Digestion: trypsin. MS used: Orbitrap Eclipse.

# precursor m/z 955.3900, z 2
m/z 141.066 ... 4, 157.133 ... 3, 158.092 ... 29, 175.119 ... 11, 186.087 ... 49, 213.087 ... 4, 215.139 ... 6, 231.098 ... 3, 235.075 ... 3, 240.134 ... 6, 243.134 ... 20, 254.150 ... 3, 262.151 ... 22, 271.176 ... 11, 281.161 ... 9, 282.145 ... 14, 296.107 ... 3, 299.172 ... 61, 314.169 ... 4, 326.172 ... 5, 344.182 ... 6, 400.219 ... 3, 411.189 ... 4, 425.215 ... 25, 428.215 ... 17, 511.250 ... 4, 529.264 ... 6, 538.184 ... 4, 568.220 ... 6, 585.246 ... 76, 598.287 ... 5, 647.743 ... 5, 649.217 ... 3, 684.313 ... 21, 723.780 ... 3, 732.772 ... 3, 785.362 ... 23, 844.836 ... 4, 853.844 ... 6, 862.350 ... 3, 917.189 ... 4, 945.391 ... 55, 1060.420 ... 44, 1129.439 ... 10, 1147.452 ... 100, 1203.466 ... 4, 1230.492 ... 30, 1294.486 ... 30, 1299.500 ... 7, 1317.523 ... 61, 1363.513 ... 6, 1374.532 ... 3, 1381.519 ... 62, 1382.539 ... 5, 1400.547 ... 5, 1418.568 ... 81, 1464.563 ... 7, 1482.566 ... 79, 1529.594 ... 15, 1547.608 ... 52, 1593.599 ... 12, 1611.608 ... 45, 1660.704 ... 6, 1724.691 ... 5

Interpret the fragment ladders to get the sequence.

Precursor m/z 955.3900 at 2+ works out to 1908.765 Da neutral mass.

y ladder, starting at 19.018 for water plus a proton, read from the C-terminus:
y1 175.119: +156.101 = R
y2 262.151: +87.032 = S
y3 425.215: +163.064 = Y
y4 585.246: +160.031 = C(+57.02)
y5 684.313: +99.067 = V
y6 785.362: +101.049 = T
y7 945.391: +160.029 = C(+57.02)
y8 1060.420: +115.029 = D
y9 1147.452: +87.032 = S
y10 1294.486: +147.034 = M(+15.99)
y11 1381.519: +87.033 = S
y12 1482.566: +101.047 = T
y13 1611.608: +129.042 = E
y14 1724.691: +113.083 = L/I
Last y ion to whole peptide (MH+): 185.08 = a gap that fits A + N, or G + Q (order open)

Here is the b series, read from the N-terminus and starting from a proton (1.007):
b2 186.087: +185.080 = a gap that fits A + N, or G + Q (order open)
b3 299.172: +113.085 = L/I
b4 428.215: +129.043 = E
b5 529.264: +101.049 = T

Partial sequence: {185.080}LETSM[Oxidation]SDC[Carbamidomethyl]TVC[Carbamidomethyl]YSR. L = Leu or Ile.

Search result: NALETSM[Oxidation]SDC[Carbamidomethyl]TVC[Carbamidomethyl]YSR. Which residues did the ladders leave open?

Gap 185.080 -> NA (185.080)
Whole peptide: calculated 1908.765 Da, measured 1908.765.

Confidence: 99%
Annotated peaks:
y1 175.12
y2 262.15
y3 425.22
y4 585.25
y5 684.31
y6 785.36
y7 945.39
y8 1060.42
y9 1147.45
y10 1294.49
y10++ 647.74
y11 1381.52
y12 1482.57
y13 1611.61
y14 1724.69
b2 186.09
b3 299.17
b4 428.22
b5 529.26
y4-NH3 568.22
y9-H2O 1129.44
y10-CH4SO 1230.49
y11-CH4SO 1317.52
y11-H2O 1363.51
y12-CH4SO 1418.57
y12-H2O 1464.56
y13-CH4SO 1547.61
y13-H2O 1593.60
y14-CH4SO 1660.70
y14-H2O++ 853.84
b3-H2O 281.16
b3-NH3 282.15
b4-NH3 411.19
b5-H2O 511.25
b6-H2O 598.29
a2 158.09
a3 271.18
a4 400.22
internal-ET-H2O 213.09
internal-LE-CO 215.14
internal-ET 231.10
internal-SM[Oxidation] 235.08
internal-LE 243.13
internal-ALE 314.17
internal-LET-H2O 326.17
internal-LET 344.18